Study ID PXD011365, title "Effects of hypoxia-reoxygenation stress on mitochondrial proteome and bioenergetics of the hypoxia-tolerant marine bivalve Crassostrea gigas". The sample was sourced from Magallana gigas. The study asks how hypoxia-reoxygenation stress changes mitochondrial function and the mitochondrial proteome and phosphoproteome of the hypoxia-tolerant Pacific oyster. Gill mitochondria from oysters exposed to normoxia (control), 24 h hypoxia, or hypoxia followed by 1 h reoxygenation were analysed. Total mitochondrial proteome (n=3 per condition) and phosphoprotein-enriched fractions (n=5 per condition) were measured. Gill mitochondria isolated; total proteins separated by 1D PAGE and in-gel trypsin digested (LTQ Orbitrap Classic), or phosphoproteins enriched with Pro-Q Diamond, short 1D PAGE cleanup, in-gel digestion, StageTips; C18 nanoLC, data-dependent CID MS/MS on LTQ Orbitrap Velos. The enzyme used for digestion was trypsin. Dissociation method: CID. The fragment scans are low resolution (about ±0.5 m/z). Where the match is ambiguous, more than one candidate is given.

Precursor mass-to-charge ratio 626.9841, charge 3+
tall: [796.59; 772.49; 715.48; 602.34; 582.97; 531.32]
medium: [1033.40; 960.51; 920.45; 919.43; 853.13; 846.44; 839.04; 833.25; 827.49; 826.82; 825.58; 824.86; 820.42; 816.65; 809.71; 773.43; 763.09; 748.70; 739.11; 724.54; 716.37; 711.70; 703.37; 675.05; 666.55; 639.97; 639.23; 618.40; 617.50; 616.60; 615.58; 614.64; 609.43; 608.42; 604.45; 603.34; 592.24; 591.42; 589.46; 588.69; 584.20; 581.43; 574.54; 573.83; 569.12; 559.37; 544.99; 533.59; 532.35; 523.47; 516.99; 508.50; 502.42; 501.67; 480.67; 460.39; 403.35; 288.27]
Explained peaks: 288.27 -> y2; 403.35 -> y3; 531.32 -> y4; 602.34 -> y5; 715.48 -> y6; 846.44 -> y7; 960.51 -> y8; 820.42 -> b7; 919.43 -> b8; 460.39 -> b8^2; 1033.40 -> b9; 582.97 -> b10^2; 675.05 -> b12^2; 739.11 -> b13^2; 796.59 -> b14^2; 853.13 -> b15^2; 573.83 -> b10-18^2; 532.35 -> y4 iso1; 603.34 -> y5 iso1; 716.37 -> y6 iso1; 920.45 -> b8 iso1
Ranking:
  KN[Deamidated]GYQDLVNMIAQDIR: high, 85%
  KNGYQ[Deamidated]DLVNMIAQDIR: very low, 5%
Localization is not certain.
PTMs: deamidation on N2 | Molecular formula: C80H131N23O27S | Theoretical neutral mass: 1877.9305 Da | Measured neutral mass: 1877.930 Da | Order not shown by the fragments: K1-L7